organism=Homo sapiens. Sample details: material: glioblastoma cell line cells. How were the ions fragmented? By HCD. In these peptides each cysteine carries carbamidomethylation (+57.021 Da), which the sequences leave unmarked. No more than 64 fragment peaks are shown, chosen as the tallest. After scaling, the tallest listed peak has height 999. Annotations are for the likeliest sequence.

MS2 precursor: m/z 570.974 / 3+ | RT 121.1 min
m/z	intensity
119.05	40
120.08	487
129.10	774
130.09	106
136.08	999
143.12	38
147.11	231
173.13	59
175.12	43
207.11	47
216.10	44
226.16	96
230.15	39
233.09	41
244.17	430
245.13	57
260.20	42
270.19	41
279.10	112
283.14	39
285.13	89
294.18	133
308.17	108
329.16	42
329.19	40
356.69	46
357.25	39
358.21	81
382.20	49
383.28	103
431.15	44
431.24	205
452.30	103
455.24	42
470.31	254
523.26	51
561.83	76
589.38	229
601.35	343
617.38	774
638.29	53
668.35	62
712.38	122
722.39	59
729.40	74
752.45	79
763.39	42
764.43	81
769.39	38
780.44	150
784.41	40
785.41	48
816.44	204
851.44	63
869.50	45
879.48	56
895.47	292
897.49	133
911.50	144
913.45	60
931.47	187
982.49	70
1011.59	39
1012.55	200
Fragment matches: 136.08: imm(Y); 129.10: y1-H2O; 617.38: b5; 120.08: imm(F); 895.47: b7; 470.31: b4; 147.11: y1; 589.38: a5; 431.24: y3; 816.44: y7; 931.47: y8; 780.44: b6; 294.18: y2; 712.38: y6-NH3; 279.10: YD internal; 308.17: GIH internal; 130.09: y1-NH3; 383.28: b3; 452.30: b4-H2O; 285.13: HF internal; 752.45: a6; 729.40: y6; 913.45: y8-H2O; 356.69: y6-NH3^2+; 216.10: SQ internal; 270.19: b2; 769.39: y13-NH3^2+
Top hit: RIISFYDSQGIHFK
ID confidence: high, 99%
Modified residues: none
Elemental formula: C80H119N21O21
Cleavages seen: 10 of 13
Protein's organism: Homo sapiens
Precursor neutral mass: 1709.900 Da